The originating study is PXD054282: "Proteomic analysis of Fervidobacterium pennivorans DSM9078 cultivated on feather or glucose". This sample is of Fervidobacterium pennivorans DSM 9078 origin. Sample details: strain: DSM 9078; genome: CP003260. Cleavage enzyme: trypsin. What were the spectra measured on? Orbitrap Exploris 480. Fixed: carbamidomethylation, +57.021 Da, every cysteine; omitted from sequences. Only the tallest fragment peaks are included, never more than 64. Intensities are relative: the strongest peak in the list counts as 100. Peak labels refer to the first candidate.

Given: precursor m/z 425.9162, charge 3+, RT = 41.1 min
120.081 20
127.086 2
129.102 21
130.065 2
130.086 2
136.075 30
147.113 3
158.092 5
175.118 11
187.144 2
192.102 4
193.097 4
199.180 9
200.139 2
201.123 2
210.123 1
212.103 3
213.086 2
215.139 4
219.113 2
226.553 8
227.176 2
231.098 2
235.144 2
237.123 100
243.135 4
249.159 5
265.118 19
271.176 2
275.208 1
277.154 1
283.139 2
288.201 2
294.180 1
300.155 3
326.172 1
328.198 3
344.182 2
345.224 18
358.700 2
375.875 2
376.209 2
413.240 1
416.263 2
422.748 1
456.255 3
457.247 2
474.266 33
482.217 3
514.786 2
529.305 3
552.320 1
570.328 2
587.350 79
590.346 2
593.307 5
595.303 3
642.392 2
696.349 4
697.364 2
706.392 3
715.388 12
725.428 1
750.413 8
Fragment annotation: {"y1-H2O": 129.102, "y1-NH3": 130.086, "y1": 147.113, "a2": 199.180, "b2": 227.176, "y2": 275.208, "y5": 593.307, "y6-CH4SO": 642.392, "y6": 706.392}
Candidate peptides:
* LIETLIGNM[+15.9949]KK [90%]
Mods: oxidation on M9 | Molecular formula: C56H102N14O17S | Monoisotopic mass: 1274.7268 Da | Matched intensity: 10% | Cleavages seen: 5 of 10 | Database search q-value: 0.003 | Species: Fervidobacterium pennivorans | Measured neutral mass: 1274.727 Da
Further peaks fit a co-eluting peptide: TYIEGLR (2+, m/z 426.23): y1 175.118, b2 265.118, y2 288.201, y3 345.224, y4 474.266, y5 587.350, y6 750.413